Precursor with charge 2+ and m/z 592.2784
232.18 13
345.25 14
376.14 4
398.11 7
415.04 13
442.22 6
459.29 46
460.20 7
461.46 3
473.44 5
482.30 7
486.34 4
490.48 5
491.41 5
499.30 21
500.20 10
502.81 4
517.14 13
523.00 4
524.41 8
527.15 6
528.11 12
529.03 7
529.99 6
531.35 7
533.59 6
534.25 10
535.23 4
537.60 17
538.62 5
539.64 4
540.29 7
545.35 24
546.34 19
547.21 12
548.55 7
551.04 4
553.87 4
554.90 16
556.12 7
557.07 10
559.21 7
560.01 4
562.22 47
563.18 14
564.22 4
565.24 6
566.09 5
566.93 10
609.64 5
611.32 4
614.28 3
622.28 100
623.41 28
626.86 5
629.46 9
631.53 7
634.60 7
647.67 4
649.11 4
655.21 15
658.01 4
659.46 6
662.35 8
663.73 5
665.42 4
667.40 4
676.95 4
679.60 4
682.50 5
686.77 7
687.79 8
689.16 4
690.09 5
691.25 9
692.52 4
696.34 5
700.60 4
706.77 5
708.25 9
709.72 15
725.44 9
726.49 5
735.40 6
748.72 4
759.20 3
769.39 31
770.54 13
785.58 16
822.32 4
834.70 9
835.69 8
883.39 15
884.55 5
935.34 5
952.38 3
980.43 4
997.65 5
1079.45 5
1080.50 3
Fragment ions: 622.28 (y5), 562.22 (b5), 459.29 (y4), 769.39 (y6), 623.41 (y5 isotope), 499.30 (y8^2), 554.90 (b9^2), 883.39 (y7), 345.25 (y3), 563.18 (b5 isotope), 232.18 (y2), 770.54 (y6 isotope), 415.04 (b4), 534.25 (a5), 708.25 (b6-17), 460.20 (y4 isotope), 398.11 (b4-17), 935.34 (b8-17), 884.55 (y7 isotope), 822.32 (b7-17), 980.43 (y8-17), 952.38 (b8)
Possible sequences:
  DANNFYNLRG	99%
Formula: C51H74N16O17
Monoisotopic mass: 1182.5418 Da
Mass error: +0.4 ppm
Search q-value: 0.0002
Protein: 1,3-beta-glucan synthase component bgs4 (bgs4, O74475)
Species: Schizosaccharomyces pombe
Neutral mass: 1182.542 Da

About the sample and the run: Species: Schizosaccharomyces pombe OY26. The protein sample was treated with Asp-N for digestion. Acquisition details: instrument LTQ Orbitrap Elite, fragmentation CID. Fragment tolerance: 0.5 m/z.